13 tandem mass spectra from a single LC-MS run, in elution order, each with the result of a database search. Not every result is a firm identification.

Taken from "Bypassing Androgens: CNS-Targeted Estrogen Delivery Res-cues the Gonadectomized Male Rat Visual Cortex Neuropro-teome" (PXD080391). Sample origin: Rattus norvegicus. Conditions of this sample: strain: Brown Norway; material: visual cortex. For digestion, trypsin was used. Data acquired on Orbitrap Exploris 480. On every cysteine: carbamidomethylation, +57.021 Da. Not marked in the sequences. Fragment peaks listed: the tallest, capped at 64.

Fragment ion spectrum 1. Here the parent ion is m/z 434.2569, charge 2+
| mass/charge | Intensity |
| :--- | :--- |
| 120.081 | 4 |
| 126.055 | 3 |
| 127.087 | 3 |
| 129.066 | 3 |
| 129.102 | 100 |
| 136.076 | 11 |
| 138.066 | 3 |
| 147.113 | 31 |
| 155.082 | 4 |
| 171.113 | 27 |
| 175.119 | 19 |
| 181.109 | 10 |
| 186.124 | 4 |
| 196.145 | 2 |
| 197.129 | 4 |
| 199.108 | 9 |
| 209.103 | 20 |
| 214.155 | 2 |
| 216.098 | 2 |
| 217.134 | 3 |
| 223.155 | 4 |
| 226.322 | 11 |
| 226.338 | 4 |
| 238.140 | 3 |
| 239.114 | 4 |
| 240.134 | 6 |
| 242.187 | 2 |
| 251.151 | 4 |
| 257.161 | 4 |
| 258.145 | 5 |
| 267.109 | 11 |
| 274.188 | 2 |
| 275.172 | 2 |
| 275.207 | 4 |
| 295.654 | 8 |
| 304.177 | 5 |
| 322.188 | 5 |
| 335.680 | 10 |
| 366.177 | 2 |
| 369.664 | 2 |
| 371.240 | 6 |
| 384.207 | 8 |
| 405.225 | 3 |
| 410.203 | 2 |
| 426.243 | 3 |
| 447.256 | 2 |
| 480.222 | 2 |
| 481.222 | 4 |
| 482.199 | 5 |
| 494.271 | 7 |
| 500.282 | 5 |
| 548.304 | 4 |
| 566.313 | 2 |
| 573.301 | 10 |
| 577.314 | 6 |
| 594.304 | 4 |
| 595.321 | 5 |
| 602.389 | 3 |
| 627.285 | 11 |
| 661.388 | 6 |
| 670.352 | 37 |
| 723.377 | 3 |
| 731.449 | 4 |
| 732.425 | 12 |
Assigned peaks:
  147.113 y1
  275.207 y2
  251.151 b2
  480.222 b4
  129.102 y1-H2O
  223.155 a2
First choice: HLNDLKK (confidence 90%)

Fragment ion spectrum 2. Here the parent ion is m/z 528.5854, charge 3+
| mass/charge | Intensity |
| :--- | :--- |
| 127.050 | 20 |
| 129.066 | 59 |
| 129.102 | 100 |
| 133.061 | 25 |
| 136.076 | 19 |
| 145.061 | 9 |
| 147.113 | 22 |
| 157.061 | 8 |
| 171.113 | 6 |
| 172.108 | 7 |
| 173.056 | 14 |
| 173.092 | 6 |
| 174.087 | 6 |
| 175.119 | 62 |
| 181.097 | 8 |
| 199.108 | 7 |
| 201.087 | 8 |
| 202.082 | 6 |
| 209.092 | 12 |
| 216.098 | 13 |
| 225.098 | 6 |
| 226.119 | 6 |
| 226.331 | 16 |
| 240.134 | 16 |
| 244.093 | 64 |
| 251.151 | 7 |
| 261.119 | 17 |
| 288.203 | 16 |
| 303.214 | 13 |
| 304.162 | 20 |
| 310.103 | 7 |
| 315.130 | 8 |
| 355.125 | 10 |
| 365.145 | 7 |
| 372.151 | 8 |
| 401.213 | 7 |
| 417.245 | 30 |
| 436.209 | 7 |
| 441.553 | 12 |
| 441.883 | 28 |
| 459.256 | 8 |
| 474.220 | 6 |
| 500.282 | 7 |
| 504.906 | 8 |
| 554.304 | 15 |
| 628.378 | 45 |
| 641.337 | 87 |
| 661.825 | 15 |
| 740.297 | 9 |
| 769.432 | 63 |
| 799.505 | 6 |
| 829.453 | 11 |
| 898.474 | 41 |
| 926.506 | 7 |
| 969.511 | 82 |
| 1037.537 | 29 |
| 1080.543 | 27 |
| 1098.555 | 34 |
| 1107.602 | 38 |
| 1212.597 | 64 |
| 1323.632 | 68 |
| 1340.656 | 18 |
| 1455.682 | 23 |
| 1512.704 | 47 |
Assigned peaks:
  175.119 y1
  304.162 y2
  417.245 y3
  554.304 y4
  641.337 y5
  769.432 y6
  898.474 y7
  969.511 y8
  1098.555 y9
  1212.597 y10
  1340.656 y11
  1455.682 y12
  1512.704 y13
  504.906 y13+++
  129.066 b2
  244.093 b3
  372.151 b4
  1080.543 y9-H2O
  1323.632 y11-NH3
  661.825 y11-H2O++
  355.125 b4-NH3
  216.098 a3
  145.061 internal GD-CO
  173.056 internal GD
  173.092 internal EA-CO
  201.087 internal EA
  225.098 internal SH
  251.151 internal HL
  315.130 internal NEA
First choice: AGDQNEAEKSHLER (confidence 99%)

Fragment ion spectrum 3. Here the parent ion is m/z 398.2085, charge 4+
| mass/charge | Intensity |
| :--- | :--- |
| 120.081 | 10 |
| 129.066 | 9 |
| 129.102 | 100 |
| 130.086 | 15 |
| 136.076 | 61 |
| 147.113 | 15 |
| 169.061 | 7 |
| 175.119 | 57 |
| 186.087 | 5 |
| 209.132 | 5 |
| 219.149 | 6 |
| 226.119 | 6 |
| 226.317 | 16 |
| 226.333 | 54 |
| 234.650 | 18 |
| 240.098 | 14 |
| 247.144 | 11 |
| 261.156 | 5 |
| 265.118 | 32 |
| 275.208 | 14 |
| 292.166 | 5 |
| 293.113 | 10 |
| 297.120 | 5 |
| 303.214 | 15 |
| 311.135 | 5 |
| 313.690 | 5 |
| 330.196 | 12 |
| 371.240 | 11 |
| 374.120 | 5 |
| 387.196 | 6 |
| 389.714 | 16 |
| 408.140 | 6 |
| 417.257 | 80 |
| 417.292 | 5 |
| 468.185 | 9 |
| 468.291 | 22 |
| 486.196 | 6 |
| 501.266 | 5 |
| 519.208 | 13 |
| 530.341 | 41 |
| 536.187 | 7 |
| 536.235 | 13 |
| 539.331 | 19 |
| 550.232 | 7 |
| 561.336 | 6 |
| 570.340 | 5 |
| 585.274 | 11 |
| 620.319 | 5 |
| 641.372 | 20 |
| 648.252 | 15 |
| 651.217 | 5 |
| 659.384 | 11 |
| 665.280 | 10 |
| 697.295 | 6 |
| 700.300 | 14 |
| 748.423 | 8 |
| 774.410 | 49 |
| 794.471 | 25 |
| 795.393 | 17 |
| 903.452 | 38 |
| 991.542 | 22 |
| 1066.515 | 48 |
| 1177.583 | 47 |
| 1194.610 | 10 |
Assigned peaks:
  147.113 y1
  275.208 y2
  620.319 y5
  748.423 y6
  991.542 y9
  186.087 b2
  486.196 b5
  129.102 y1-H2O
  130.086 y1-NH3
  169.061 b2-NH3
  297.120 b3-NH3
  468.185 b5-H2O
First choice: QGQDGLSGVKETDKK (confidence 90%)
Apparently also in the isolation window: KYEDEINKR, charge 3, m/z 398.88; its peaks: y1 175.119, b2 292.166, y2 303.214, y3 417.257, y4 530.341, b4 536.235, y5 659.384, b5 665.280, y6 774.410, y7 903.452, y8 1066.515

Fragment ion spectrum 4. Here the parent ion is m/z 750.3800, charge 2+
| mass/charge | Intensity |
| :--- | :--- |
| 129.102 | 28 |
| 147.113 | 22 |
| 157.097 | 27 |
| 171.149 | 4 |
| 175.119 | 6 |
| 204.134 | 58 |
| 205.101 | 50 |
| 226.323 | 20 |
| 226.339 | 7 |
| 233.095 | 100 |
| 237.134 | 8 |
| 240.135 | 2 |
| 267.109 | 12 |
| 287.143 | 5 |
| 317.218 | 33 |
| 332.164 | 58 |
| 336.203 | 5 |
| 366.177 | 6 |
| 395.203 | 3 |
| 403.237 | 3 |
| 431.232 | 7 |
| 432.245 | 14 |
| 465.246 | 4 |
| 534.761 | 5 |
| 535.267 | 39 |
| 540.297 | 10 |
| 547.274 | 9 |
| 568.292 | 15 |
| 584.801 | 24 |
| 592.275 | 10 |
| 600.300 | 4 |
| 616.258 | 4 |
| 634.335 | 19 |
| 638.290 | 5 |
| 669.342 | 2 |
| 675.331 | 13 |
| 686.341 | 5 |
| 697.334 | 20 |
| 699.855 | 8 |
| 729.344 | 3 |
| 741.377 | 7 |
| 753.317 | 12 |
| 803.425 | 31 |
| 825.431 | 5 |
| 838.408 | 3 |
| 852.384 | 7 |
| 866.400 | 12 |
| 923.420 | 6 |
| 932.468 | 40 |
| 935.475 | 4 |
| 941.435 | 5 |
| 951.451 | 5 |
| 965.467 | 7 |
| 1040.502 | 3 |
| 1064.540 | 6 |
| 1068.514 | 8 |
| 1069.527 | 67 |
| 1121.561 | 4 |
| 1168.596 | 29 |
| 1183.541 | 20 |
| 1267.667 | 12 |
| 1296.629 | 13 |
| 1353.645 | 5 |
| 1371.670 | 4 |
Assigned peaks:
  147.113 y1
  204.134 y2
  317.218 y3
  432.245 y4
  547.274 y5
  675.331 y6
  803.425 y7
  932.468 y8
  1069.527 y9
  535.267 y9++
  1168.596 y10
  584.801 y10++
  1267.667 y11
  634.335 y11++
  699.855 y12++
  233.095 b2
  332.164 b3
  431.232 b4
  568.292 b5
  697.334 b6
  825.431 b7
  1068.514 b9
  534.761 b9++
  1183.541 b10
  592.275 b10++
  1296.629 b11
  1353.645 b12
  129.102 y1-H2O
  935.475 b8-H2O
  205.101 a2
  403.237 a4
  540.297 a5
  669.342 a6
  741.377 prec-H2O++
  237.134 internal VH
  267.109 internal HE
  336.203 internal VVH
  366.177 internal VHE
  395.203 internal HEK
  465.246 internal VVHE
First choice: TMVVHEKQDDLGK (confidence 99%)

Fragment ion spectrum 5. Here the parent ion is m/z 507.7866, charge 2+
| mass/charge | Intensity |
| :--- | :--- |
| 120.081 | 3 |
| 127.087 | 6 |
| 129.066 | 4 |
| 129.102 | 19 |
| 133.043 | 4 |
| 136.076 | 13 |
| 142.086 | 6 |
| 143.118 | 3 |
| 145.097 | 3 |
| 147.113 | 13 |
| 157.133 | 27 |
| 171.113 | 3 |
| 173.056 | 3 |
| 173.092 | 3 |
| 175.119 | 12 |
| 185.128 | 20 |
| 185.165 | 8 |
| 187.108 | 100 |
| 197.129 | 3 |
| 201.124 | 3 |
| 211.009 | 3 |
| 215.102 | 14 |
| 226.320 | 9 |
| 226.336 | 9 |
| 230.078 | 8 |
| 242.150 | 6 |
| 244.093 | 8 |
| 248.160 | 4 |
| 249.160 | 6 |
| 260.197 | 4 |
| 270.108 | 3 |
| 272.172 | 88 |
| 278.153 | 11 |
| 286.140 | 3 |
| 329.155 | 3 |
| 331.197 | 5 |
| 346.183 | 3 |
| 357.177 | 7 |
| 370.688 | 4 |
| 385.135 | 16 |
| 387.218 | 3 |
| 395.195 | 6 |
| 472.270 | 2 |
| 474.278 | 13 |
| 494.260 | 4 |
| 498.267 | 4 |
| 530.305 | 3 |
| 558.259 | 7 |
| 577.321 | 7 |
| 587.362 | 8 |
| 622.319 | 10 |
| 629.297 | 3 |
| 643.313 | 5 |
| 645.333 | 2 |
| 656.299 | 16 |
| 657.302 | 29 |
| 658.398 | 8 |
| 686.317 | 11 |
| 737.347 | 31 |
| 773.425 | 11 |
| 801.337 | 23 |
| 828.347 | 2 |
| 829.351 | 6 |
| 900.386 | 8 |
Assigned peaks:
  147.113 y1
  474.278 y4
  587.362 y5
  658.398 y6
  773.425 y7
  387.218 y7++
  472.270 y9++
  129.066 b2
  242.150 b3
  357.177 b4
  129.102 y1-H2O
First choice: AGLDAIGNRK (confidence 90%)

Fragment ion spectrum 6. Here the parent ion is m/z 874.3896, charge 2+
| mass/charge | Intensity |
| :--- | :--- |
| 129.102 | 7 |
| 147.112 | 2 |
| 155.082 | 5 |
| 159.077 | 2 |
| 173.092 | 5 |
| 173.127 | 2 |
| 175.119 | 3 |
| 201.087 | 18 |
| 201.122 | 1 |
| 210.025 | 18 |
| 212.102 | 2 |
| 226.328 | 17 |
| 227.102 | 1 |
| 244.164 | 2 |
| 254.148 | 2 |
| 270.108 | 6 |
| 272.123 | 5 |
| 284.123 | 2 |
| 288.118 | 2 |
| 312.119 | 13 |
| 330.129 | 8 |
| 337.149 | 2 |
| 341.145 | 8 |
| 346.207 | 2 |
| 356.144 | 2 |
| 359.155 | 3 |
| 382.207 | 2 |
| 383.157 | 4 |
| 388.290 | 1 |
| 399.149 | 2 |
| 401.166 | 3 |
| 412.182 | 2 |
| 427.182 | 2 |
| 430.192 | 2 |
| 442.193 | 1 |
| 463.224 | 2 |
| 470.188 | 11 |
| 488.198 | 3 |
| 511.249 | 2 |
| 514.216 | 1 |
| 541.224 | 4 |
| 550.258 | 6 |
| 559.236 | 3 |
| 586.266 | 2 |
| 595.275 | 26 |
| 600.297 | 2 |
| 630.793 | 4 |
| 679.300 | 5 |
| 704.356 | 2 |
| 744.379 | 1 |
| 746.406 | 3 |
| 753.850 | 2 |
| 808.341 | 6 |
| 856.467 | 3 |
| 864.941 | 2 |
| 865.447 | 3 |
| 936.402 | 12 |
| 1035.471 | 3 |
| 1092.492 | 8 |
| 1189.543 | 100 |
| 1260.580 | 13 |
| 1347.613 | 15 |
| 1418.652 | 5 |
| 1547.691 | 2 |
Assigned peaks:
  175.119 y1
  463.224 y4
  550.258 y5
  679.300 y6
  808.341 y7
  936.402 y8
  1035.471 y9
  1092.492 y10
  1189.543 y11
  595.275 y11++
  1260.580 y12
  630.793 y12++
  1347.613 y13
  1418.652 y14
  1547.691 y15
  201.087 b2
  330.129 b3
  401.166 b4
  488.198 b5
  559.236 b6
  586.266 y11-H2O++
  312.119 b3-H2O
  383.157 b4-H2O
  470.188 b5-H2O
  541.224 b6-H2O
  173.092 a2
  155.082 internal PG
  159.077 internal AS
  254.148 internal PGV
  270.108 internal EAS-H2O
  272.123 internal AEA
  288.118 internal EAS
  359.155 internal AEAS
  382.207 internal PGVQ
  511.249 internal PGVQE
First choice: EAEASAPGVQEESSSNR (confidence 99%)

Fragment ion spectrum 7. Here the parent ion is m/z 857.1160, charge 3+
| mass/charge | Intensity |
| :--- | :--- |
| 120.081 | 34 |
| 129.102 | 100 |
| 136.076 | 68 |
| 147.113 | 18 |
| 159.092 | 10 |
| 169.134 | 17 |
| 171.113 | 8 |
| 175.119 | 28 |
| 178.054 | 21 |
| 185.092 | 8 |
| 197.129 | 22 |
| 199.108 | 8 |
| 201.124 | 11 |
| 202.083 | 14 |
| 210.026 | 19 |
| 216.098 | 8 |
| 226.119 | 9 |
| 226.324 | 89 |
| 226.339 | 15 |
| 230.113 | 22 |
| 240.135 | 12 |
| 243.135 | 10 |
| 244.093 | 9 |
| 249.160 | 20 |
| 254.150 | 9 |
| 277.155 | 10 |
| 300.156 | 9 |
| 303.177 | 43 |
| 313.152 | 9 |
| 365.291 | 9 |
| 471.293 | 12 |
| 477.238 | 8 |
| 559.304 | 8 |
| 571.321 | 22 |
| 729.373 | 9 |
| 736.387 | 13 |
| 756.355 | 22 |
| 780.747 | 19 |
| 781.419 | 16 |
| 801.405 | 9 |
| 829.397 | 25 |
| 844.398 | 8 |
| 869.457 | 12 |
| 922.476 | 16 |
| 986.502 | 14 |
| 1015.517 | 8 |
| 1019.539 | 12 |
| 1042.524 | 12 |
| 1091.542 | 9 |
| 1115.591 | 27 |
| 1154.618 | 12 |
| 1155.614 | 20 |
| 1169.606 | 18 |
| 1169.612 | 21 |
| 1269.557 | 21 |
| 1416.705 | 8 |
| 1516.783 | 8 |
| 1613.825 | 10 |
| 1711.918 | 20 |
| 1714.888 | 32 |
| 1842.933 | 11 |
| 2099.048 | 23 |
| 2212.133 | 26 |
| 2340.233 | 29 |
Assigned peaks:
  175.119 y1
  303.177 y2
  736.387 y13++
  1842.933 y16
  2099.048 y18
  2212.133 y19
  2340.233 y20
  780.747 y20+++
  230.113 b2
  471.293 b4
  1169.612 b10
  869.457 y7-H2O
First choice: TQKLQQELEAANQSLAELRDQR (confidence 90%)

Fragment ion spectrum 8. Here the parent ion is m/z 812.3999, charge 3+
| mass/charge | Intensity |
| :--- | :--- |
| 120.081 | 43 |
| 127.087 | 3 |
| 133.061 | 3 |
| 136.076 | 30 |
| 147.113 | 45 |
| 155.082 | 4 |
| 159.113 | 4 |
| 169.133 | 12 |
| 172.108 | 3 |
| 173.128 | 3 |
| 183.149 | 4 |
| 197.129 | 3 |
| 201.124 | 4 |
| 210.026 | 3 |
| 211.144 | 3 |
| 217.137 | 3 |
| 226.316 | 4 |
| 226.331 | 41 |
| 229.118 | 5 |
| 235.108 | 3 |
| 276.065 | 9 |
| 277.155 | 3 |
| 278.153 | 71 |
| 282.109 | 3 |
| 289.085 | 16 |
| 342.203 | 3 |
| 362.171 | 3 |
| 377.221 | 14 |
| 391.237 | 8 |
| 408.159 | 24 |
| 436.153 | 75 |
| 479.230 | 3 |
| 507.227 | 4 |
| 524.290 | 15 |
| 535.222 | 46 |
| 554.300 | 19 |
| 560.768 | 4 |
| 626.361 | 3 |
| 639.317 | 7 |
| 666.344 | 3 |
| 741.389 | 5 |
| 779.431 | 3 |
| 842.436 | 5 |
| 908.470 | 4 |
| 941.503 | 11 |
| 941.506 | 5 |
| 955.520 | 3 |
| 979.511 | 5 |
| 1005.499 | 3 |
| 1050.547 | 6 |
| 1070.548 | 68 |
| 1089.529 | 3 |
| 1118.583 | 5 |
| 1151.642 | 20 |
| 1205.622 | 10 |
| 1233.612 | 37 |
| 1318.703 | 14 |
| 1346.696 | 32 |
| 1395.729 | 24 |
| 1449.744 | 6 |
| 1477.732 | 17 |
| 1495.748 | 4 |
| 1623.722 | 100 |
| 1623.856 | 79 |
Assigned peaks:
  147.113 y1
  666.344 y6
  779.431 y7
  908.470 y8
  979.511 y9
  1050.547 y10
  201.124 y2-NH3
  172.108 a2
  120.081 imm. F
First choice: QAADQMKNQEQLAAELAEFTAK (confidence 90%)

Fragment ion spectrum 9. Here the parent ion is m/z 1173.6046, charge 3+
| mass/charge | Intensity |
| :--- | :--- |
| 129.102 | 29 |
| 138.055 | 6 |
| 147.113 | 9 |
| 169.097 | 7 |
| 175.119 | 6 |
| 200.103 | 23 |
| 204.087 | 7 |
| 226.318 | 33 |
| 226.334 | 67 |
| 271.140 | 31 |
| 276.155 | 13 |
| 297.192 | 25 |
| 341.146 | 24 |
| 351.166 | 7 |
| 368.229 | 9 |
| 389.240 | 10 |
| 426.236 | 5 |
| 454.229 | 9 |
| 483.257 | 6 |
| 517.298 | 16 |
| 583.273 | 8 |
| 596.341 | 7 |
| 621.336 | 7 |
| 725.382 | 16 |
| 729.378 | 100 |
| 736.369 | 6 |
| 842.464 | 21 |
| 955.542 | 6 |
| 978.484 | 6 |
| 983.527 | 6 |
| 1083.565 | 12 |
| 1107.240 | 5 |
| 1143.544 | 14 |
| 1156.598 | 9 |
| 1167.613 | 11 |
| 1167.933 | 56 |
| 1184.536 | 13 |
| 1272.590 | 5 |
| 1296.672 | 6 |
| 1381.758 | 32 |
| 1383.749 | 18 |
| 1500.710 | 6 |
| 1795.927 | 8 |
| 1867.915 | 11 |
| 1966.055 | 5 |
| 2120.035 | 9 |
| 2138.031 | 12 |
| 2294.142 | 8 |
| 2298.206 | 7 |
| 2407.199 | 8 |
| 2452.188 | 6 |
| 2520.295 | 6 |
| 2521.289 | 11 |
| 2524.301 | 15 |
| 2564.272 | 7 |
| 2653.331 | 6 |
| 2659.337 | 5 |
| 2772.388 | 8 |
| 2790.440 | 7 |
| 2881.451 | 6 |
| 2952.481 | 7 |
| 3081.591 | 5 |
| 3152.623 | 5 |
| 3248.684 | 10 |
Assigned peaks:
  147.113 y1
  276.155 y2
  389.240 y3
  517.298 y4
  729.378 y6
  842.464 y7
  955.542 y8
  1381.758 y12
  2298.206 y20
  2524.301 y22
  2653.331 y23
  2881.451 y25
  2952.481 y26
  3248.684 y29
  1083.565 y29+++
  1107.240 y30+++
  200.103 b2
  271.140 b3
  2138.031 b20
  2564.272 b24
  2790.440 b26
  129.102 y1-H2O
  351.166 b4-NH3
  621.336 b7-NH3
  736.369 b8-NH3
  978.484 b10-NH3
  2120.035 b20-H2O
  2659.337 b25-H2O
  1167.613 prec-H2O+++
  1167.933 prec-NH3+++
  169.097 internal AP
  297.192 internal PAK
  341.146 internal PDQ
  368.229 internal APAK
  454.229 internal LPDQ
  483.257 internal PAKAD
  583.273 internal PDQIE
  596.341 internal PAKADL
First choice: QAAPAKADLEPESFRPNLSDPSELLLPDQIEK (confidence 90%)

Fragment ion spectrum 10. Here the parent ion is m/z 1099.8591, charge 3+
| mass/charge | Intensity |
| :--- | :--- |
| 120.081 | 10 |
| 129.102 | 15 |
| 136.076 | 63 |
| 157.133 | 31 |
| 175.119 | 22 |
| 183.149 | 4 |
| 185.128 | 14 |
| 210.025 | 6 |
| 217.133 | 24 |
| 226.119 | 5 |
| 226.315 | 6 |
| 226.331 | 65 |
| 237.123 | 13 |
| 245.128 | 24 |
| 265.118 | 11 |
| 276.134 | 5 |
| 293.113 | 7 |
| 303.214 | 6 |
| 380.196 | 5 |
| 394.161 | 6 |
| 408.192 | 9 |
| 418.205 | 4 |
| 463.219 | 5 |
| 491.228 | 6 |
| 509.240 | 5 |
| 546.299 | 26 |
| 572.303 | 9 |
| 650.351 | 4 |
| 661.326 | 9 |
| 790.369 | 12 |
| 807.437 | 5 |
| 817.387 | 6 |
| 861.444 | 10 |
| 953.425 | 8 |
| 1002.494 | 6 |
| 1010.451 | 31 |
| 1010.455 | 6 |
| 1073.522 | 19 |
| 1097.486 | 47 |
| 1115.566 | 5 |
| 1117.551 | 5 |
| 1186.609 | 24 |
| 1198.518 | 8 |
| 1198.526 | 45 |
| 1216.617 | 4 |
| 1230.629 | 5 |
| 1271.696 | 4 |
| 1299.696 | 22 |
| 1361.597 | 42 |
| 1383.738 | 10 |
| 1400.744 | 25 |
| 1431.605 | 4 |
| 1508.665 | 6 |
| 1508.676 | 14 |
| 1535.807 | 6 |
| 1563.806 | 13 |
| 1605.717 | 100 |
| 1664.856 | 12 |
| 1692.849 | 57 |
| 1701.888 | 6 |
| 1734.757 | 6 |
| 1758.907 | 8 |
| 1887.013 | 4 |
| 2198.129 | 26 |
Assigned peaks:
  175.119 y1
  418.205 y3
  546.299 y4
  661.326 y5
  790.369 y6
  953.425 y7
  1010.455 y8
  1097.486 y9
  1198.526 y10
  1361.597 y11
  1508.665 y12
  1605.717 y13
  1734.757 y14
  185.128 b2
  463.219 b4
  861.444 b7
  1073.522 b9
  1186.609 b10
  1299.696 b11
  650.351 b11++
  1400.744 b12
  1563.806 b13
  1692.849 b14
  157.133 a2
  1271.696 a11
  1535.807 a13
  1664.856 a14
  217.133 internal PF-CO
  237.123 internal TY-CO
  245.128 internal PF
  265.118 internal TY
  293.113 internal YE
  394.161 internal TYE
  408.192 internal PFY
  509.240 internal PFYT
  120.081 imm. F
  136.076 imm. Y
First choice: AIYDIERPDLITYEPFYTSGYEDKQDR (confidence 99%)

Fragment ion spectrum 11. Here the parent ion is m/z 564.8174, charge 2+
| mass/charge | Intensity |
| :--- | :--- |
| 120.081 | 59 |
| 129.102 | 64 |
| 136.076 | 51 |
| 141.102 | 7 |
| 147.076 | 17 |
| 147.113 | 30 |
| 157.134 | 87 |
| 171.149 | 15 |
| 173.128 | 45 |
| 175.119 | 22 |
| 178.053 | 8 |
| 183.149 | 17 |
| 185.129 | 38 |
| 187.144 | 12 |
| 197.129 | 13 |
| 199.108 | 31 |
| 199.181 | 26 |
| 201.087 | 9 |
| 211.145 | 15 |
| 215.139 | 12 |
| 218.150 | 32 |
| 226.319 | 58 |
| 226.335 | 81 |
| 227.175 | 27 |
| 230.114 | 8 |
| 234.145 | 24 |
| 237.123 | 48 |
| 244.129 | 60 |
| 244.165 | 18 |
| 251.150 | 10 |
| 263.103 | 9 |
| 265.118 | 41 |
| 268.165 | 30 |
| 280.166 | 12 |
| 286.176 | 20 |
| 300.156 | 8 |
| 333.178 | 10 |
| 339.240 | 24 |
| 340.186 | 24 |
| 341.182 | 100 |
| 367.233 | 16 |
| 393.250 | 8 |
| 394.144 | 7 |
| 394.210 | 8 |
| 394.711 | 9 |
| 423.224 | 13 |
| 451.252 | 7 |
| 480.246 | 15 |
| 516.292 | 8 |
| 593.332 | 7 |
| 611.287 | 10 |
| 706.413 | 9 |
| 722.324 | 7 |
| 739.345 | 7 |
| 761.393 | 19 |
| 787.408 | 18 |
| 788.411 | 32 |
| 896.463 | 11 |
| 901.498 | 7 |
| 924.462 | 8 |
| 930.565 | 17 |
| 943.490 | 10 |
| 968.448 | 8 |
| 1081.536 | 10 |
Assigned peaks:
  147.076 y1
  244.129 y2
  341.182 y3
  265.118 b2
  237.123 a2
  136.076 imm. Y
First choice: TYLPLSLPPQ (confidence 60%)

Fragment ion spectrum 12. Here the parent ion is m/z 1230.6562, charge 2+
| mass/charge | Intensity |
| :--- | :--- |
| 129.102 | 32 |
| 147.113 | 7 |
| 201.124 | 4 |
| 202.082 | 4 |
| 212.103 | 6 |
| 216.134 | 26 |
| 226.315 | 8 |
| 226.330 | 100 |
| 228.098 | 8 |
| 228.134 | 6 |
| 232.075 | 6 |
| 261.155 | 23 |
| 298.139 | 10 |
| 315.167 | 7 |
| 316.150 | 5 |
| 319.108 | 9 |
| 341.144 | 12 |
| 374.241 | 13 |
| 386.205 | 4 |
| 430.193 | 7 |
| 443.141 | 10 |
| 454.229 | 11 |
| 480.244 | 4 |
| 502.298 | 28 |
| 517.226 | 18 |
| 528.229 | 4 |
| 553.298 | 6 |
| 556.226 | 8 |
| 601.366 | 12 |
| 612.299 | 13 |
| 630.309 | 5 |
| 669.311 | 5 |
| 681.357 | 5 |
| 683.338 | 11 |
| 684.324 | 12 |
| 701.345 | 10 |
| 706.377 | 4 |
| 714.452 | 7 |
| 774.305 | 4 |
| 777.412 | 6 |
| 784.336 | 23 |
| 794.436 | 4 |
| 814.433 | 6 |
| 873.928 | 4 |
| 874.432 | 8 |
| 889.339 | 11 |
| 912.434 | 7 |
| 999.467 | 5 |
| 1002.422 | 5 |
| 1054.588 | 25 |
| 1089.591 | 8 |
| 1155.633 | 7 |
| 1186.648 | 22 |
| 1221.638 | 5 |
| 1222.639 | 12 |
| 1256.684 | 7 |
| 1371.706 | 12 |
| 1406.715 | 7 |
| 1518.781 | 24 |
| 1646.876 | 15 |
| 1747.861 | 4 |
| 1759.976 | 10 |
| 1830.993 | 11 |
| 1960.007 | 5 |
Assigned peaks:
  147.113 y1
  261.155 y2
  374.241 y3
  502.298 y4
  601.366 y5
  714.452 y6
  1054.588 y9
  1155.633 y10
  1256.684 y11
  1371.706 y12
  1518.781 y13
  1646.876 y14
  1830.993 y16
  316.150 b3
  430.193 b4
  517.226 b5
  630.309 b6
  701.345 b7
  814.433 b8
  1089.591 b10
  1406.715 b13
  873.928 b16++
  129.102 y1-H2O
  298.139 b3-H2O
  612.299 b6-H2O
  683.338 b7-H2O
  684.324 b7-NH3
  1221.638 prec-H2O++
  201.124 internal SL
  202.082 internal NS
  212.103 internal PN
  228.134 internal LN
  315.167 internal SLN
  341.144 internal PNE
  386.205 internal NSIA
  454.229 internal PNEL
  553.298 internal PNELV
  681.357 internal PNELVQ
First choice: DSLNSIALKFDTTPNELVQLNK (confidence 99%)

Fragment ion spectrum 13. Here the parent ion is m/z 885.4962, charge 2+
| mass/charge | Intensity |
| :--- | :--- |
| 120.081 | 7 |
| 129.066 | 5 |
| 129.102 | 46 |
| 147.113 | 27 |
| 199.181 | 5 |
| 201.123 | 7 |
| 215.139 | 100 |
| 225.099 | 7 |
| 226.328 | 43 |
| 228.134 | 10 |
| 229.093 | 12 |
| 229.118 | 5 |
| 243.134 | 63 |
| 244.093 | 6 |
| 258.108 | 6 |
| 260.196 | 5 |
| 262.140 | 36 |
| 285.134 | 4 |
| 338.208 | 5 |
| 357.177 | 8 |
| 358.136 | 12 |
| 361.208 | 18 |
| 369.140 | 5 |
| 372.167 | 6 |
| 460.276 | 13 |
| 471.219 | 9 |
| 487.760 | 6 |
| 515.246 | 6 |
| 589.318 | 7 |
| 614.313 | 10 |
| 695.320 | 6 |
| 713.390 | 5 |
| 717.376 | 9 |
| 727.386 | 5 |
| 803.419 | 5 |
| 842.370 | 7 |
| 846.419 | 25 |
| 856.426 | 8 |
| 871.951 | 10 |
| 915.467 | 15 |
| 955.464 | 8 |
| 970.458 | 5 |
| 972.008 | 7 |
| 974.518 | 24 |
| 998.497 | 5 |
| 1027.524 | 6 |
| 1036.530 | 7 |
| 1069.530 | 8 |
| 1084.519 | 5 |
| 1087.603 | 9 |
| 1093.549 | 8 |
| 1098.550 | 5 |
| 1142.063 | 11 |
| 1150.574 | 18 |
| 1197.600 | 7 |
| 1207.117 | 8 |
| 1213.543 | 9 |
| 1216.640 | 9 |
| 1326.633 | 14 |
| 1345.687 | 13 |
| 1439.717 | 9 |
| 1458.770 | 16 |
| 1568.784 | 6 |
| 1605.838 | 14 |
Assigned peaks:
  147.113 y1
  260.196 y2
  998.497 b9
  1069.530 b10
  129.102 y1-H2O
  1605.838 b15-H2O
  120.081 imm. F
First choice: (ac)-AALTSEHFVALQSLLK (confidence 65%)
Apparently also in the isolation window: ELINNELSHFLEEIKEQEVVDK, charge 3, m/z 885.79; its peaks: b2 243.134, y2 262.140, y3 361.208, y4 460.276, y5 589.318, y6 717.376, y7 846.419, y8 974.518, y9 1087.603, y10 1216.640, y11 1345.687, b12 1439.717, y12 1458.770